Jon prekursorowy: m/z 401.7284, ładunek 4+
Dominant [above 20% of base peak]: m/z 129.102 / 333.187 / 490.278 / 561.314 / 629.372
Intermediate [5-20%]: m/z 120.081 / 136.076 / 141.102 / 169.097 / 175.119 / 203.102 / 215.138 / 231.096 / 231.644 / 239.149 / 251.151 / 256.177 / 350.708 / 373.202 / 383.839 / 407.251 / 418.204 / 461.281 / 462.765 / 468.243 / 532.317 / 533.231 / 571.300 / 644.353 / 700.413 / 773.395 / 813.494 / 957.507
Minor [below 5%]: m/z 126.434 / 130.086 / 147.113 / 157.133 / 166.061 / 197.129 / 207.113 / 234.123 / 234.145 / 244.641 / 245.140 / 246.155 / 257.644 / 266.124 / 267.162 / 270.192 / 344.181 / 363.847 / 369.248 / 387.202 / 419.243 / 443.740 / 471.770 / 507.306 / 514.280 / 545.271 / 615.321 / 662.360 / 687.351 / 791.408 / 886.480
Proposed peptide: VRYAATEIAPAKSAR
Certainty: high
Mods: none
Theoretical neutral mass: 1602.8842 Da
Error: +0.2 ppm
Share of listed intensity explained: 73%
Bonds covered: 13 of 14
Protein: Large ribosomal subunit protein uL22 (SMACR_02562, A0A8S8ZDH9)
Taxon: Sordaria macrospora
Measured neutral mass: 1602.884 Da
Marked peaks: 120.081 (b2-NH3++), 136.076 (immonium Y), 141.102 (internal AP-CO), 169.097 (internal AP), 175.119 (y1), 203.102 (internal TE-CO), 231.096 (internal TE), 234.145 (y7+++), 239.149 (b2-NH3), 246.155 (y2), 256.177 (b2), 333.187 (y3), 344.181 (internal TEI), 350.708 (y7++), 387.202 (b7-H2O++), 407.251 (y8++), 419.243 (b3), 443.740 (b8-H2O++), 461.281 (y4), 462.765 (y9-H2O++), 471.770 (y9++), 490.278 (b4), 532.317 (y5), 561.314 (b5), 629.372 (y6), 644.353 (b6-H2O), 662.360 (b6), 700.413 (y7), 773.395 (b7-H2O), 791.408 (b7), 813.494 (y8), 886.480 (b8-H2O), 957.507 (b9-H2O)

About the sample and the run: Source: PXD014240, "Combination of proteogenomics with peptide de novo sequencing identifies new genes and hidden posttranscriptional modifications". Sample origin: Sordaria macrospora. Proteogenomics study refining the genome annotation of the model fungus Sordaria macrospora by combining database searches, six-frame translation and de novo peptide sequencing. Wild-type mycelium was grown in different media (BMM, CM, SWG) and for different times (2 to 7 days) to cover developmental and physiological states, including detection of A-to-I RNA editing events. The sample: strain: R19027 (wild type); genotype: wild type; genome: PRJNA391581; material: mycelium; time: 7 days; medium: BMM liquid medium; method: trypsin digestion, pH 8. Proteins were cut into peptides with trypsin.